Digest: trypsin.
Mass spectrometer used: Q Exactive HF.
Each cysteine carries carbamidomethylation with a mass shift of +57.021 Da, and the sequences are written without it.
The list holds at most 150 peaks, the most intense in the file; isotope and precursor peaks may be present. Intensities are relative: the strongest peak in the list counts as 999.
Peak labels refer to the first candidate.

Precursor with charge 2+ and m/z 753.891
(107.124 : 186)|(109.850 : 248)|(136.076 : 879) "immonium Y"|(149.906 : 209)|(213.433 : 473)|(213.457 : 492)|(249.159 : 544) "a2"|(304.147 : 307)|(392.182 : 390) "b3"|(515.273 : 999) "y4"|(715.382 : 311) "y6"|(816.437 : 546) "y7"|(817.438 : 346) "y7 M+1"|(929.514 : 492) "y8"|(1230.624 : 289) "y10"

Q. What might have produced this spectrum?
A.
#1 YLDWLTSIPWGR | 99%

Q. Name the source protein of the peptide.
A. Lon protease homolog, mitochondrial (Lonp1, Q8CGK3), residues 450 to 461.